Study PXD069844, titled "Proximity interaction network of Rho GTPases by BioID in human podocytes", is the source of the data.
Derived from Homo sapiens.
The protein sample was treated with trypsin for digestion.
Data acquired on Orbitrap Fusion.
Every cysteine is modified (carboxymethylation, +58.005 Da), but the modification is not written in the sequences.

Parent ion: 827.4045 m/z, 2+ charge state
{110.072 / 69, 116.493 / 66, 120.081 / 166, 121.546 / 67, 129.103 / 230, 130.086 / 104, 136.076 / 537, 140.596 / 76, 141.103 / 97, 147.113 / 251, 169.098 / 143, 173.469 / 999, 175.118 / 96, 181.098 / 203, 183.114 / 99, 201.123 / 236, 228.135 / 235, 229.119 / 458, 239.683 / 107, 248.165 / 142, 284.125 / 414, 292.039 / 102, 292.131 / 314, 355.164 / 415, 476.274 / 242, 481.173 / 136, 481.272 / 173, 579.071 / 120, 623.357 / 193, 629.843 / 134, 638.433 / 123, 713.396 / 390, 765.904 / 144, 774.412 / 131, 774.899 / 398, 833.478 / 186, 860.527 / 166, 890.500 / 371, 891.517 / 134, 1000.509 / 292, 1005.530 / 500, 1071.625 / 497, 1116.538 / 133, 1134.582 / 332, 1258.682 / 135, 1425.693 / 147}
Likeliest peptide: VEYQEN[Deamidated]GPLFSELK
Posterior probability: 0.99
Alternatives: none in contention
Monoisotopic mass: 1652.7934 Da | Precursor mass error: +0.7 ppm | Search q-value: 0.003 | Protein: Serine/threonine-protein kinase VRK2 (VRK2, Q86Y07) | Precursor neutral mass: 1652.794 Da | Order not shown by the fragments: V1-E2, Y3-E5, P8-F10, S11-L13
Identified fragments: imm. F (120.081) | y1-H2O (129.103) | y1-NH3 (130.086) | imm. Y (136.076) | y1 (147.113) | a2 (201.123) | b2 (229.119) | y4 (476.274) | y7 (833.478) | y8 (890.500) | y9 (1005.530) | y12 (1425.693)